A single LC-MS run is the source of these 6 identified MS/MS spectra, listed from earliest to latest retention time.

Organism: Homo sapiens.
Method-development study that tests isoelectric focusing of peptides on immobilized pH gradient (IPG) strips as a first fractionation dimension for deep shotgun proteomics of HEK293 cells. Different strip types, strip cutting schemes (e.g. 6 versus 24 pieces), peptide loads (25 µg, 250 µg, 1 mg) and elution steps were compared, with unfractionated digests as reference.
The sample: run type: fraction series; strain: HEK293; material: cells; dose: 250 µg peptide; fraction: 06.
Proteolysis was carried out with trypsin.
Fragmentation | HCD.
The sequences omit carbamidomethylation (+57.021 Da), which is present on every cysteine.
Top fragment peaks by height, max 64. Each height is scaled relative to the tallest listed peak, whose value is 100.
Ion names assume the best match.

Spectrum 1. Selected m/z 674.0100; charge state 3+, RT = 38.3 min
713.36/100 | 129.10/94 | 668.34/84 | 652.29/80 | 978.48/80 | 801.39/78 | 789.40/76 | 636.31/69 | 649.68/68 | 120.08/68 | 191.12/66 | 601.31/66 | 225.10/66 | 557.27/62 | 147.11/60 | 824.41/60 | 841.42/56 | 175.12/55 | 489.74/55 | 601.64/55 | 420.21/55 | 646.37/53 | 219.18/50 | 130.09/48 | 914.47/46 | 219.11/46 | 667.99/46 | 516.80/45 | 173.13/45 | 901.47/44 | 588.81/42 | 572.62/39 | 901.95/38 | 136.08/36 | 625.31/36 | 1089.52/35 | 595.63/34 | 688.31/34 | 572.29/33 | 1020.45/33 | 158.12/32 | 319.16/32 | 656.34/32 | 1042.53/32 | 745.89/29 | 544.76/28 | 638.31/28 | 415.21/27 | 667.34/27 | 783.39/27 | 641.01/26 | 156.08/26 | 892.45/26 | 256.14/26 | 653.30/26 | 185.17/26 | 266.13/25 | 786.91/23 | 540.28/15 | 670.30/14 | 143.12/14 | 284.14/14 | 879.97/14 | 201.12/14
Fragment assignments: 147.11 y1+ +K, 319.16 y3+ +GD, 420.21 y4+ +T, 557.27 y5+ +H, 656.34 y6+ +V, 713.36 y7+ +G, 841.42 y8+ +Q, 978.48 y9+ +H, 489.74 y9++, 745.89 y14++, 789.40 y15++ +S, 219.11 b2+ +AF, 688.31 b7+, 801.39 b8+ +L, 914.47 b9+ +I, 1042.53 b10+ +Q, 129.10 y1-H2O+, 130.09 y1-NH3+, 1089.52 y10-NH3+, 544.76 y10-H2O++, 601.31 y11-H2O++, 892.45 y17-H2O++, 670.30 b7-H2O+, 191.12 a2+, 668.34 parent-NH3+++, 225.10 int(SH), 266.13 int(QH), 120.08 imm. F
Peptide call: AFSHSSALIQHQGVHTGDK
Certainty: high, 90%
Formula: C87H134N28O28
Precursor error: +7.9 ppm
Protein match: Zinc finger protein 16 (ZNF16, P17020)
Location: 497-515

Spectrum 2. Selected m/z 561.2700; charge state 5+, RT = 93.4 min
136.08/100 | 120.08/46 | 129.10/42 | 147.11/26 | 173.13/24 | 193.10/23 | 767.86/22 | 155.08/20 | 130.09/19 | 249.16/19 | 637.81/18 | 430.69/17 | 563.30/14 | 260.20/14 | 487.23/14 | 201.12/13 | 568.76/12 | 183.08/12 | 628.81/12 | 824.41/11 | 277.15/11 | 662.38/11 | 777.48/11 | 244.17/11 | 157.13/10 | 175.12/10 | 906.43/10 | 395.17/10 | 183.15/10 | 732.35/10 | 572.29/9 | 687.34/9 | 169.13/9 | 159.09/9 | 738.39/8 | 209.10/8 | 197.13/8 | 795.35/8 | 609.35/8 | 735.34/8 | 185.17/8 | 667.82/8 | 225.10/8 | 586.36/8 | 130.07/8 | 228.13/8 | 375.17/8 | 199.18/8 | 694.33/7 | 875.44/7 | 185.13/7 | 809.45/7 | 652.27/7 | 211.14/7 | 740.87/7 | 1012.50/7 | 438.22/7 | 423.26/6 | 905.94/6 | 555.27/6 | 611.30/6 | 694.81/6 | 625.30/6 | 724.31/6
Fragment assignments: 147.11 y1+ +K, 260.20 y2+ +L, 423.26 y3+ +Y, 609.35 y4+ +W, 738.39 y5+ +E, 875.44 y6+ +H, 438.22 y6++, 1012.50 y7+ +H, 667.82 y10++ +NHA, 732.35 y11++ +E, 767.86 y12++ +A, 824.41 y13++ +L, 905.94 y14++ +Y, 129.10 y1-H2O+, 130.09 y1-NH3+, 183.08 b2-NH3+, 652.27 b6-H2O+, 395.17 b7-H2O++, 430.69 b8-H2O++, 487.23 b9-H2O++, 568.76 b10-H2O++, 157.13 int(AL-CO), 185.13 int(AL), 209.10 int(HA), 225.10 int(SH), 249.16 int(LY-CO), 277.15 int(LY), 136.08 imm. Y, 159.09 imm. W, 906.43 y14++ iso1
Peptide call: QAGYYSHALYLAENHAHHEWYLK with an M+1 precursor
Certainty: high, 90%
Formula: C131H177N35O35
Protein match: Vacuolar protein sorting-associated protein 11 homolog (VPS11, Q9H270)
Location: 495-517

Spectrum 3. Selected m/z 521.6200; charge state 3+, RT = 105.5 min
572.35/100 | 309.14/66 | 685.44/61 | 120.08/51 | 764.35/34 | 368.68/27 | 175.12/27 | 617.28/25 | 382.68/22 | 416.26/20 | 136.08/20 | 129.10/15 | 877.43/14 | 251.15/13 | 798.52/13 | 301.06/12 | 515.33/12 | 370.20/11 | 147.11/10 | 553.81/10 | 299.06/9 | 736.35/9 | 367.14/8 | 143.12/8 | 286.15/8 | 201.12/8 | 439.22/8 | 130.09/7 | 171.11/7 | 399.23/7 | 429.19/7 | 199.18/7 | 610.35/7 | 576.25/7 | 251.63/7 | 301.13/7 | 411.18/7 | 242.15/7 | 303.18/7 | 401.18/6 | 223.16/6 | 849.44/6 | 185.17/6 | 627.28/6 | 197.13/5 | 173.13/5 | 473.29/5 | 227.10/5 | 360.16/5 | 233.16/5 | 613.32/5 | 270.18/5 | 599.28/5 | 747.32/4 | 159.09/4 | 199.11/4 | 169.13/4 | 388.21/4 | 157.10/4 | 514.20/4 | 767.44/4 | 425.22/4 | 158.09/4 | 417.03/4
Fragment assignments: 175.12 y1+ +R, 303.18 y2+ +Q, 416.26 y3+ +L, 515.33 y4+ +V, 572.35 y5+ +G, 685.44 y6+ +L, 798.52 y7+ +L, 251.15 b2+ +HL, 388.21 b3+ +H, 251.63 b4++ +N, 617.28 b5+ +D, 309.14 b5++, 764.35 b6+ +F, 382.68 b6++, 877.43 b7+ +L, 439.22 b7++, 158.09 y1-NH3+, 286.15 y2-NH3+, 399.23 y3-NH3+, 370.20 b3-H2O+, 747.32 b6-NH3+, 223.16 a2+, 736.35 a6+, 849.44 a7+, 129.10 int(GV-CO), 143.12 int(LG-CO), 157.10 int(GV), 171.11 int(LG), 242.15 int(LQ), 270.18 int(LGV), 367.14 int(HND), 120.08 imm. F
Peptide call: HLHNDFLLGVLQR with an M+1 precursor
Certainty: high, 90%
Formula: C71H112N22O18
Protein match: Probable ATP-dependent RNA helicase DHX34 (DHX34, Q14147)
Location: 285-297

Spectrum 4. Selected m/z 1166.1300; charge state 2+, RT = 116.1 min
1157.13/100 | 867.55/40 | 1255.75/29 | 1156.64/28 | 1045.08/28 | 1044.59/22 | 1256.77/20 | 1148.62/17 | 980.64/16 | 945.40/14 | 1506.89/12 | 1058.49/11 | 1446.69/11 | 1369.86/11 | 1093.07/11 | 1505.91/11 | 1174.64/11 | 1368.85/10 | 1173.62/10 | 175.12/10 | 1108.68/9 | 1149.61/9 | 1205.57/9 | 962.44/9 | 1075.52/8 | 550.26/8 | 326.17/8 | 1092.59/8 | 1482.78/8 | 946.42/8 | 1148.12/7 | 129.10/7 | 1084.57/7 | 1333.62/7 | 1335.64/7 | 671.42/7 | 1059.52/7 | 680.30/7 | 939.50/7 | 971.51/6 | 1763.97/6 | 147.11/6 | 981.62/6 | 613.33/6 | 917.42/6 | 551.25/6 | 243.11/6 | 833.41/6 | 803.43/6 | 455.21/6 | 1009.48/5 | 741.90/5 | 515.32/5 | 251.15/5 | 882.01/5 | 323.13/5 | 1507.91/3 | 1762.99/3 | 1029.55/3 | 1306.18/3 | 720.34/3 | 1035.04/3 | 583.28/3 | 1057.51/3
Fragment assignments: 147.11 y1+ +K, 515.32 y5+, 671.42 y6+ +R, 867.55 y8+ +PV, 980.64 y9+ +L, 1108.68 y10+ +Q, 1255.75 y11+ +F, 1368.85 y12+ +I, 1505.91 y13+ +H, 1762.99 y15+ +EQ, 882.01 y15++, 939.50 y16++ +D, 1044.59 y18++ +PL, 243.11 b2+ +QN, 962.44 b8+, 1075.52 b9+ +I, 1092.59 b19++, 129.10 y1-H2O+, 1093.07 y19-NH3++, 323.13 b3-NH3+, 550.26 b5-H2O+, 551.25 b5-NH3+, 680.30 b6-NH3+, 945.40 b8-NH3+, 1057.51 b9-H2O+, 1058.49 b9-NH3+, 1205.57 b10-NH3+, 1333.62 b11-NH3+, 1446.69 b12-NH3+, 1156.64 parent-H2O++, 1157.13 parent-NH3++, 251.15 int(HI), 326.17 int(PLD), 455.21 int(PLDE), 583.28 int(PLDEQ), 720.34 int(PLDEQH), 1369.86 y12+ iso1
Peptide call: QNPLDEQHIFQLPVRPTAVK with an M+1 precursor
Certainty: high, 90%
Formula: C105H168N30O30
Protein match: Protein zwilch homolog (ZWILCH, Q9H900)
Location: 501-520

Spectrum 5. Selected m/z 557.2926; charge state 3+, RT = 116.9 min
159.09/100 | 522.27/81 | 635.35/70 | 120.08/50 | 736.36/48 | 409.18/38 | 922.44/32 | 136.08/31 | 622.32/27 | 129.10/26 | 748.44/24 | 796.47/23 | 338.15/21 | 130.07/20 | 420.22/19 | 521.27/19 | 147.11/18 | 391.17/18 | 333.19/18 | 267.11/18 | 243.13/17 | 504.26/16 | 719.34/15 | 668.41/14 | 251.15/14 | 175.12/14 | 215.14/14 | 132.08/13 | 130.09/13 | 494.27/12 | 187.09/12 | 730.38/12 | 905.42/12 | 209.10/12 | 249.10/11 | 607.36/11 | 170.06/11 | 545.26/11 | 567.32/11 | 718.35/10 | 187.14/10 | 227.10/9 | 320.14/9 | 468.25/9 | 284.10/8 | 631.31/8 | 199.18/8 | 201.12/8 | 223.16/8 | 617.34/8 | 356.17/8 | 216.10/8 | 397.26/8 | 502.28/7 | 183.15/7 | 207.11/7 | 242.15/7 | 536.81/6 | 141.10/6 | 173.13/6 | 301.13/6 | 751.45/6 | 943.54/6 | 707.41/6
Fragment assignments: 147.11 y1+ +K, 333.19 y2+ +W, 420.22 y3+ +S, 521.27 y4+ +T, 622.32 y5+ +T, 736.36 y6+ +N, 922.44 y7+ +W, 267.11 b2+ +EH, 338.15 b3+ +A, 409.18 b4+ +A, 522.27 b5+ +I, 635.35 b6+ +I, 748.44 b7+ +L, 129.10 y1-H2O+, 130.09 y1-NH3+, 718.35 y6-H2O+, 719.34 y6-NH3+, 905.42 y7-NH3+, 249.10 b2-H2O+, 320.14 b3-H2O+, 391.17 b4-H2O+, 504.26 b5-H2O+, 617.34 b6-H2O+, 494.27 a5+, 607.36 a6+, 209.10 int(HA), 216.10 int(NT), 301.13 int(WN), 159.09 imm. W
Peptide call: EHAAIILWNTTSWK
Certainty: very high, 99%
Formula: C78H116N20O21
Precursor error: -3.8 ppm
Protein match: Elongator complex protein 2 (ELP2, Q6IA86)
Location: 592-605

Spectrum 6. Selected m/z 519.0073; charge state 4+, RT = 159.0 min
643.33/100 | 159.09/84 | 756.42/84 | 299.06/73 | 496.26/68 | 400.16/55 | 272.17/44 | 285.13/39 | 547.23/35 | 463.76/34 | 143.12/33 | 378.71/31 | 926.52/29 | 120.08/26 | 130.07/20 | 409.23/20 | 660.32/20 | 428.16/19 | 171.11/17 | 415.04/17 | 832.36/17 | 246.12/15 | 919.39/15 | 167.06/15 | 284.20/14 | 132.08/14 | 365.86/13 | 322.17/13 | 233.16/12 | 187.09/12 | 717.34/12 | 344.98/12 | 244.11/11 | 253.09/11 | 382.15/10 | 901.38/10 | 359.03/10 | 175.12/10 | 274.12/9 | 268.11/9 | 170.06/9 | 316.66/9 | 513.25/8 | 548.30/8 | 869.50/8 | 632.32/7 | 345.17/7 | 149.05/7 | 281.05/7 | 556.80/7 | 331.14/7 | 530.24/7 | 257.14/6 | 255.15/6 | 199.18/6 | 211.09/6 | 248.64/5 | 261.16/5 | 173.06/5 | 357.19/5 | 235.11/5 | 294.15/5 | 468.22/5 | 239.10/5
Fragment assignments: 175.12 y1+ +R, 272.17 y2+ +P, 409.23 y3+ +H, 496.26 y4+ +S, 248.64 y4++, 643.33 y5+ +F, 322.17 y5++, 756.42 y6+ +L, 378.71 y6++, 869.50 y7+ +I, 926.52 y8+ +G, 463.76 y8++, 556.80 y9++ +W, 255.15 y2-NH3+, 548.30 y9-NH3++, 143.12 int(LG-CO), 171.11 int(LG), 173.06 int(GD), 233.16 int(FL-CO), 235.11 int(FS), 244.11 int(WG), 246.12 int(SW-CO), 253.09 int(HD), 261.16 int(FL), 274.12 int(SW), 284.20 int(GIL), 331.14 int(SWG), 357.19 int(WGI), 400.16 int(HDF), 513.25 int(HDFL), 120.08 imm. F, 159.09 imm. W
Peptide call: [+42.0106]-FHDFLGDSWGILFSHPR
Certainty: high, 90%
Formula: C99H133N25O25
Precursor error: +4.6 ppm
Protein match: Peroxiredoxin-6 (PRDX6, P30041)
Location: 25-41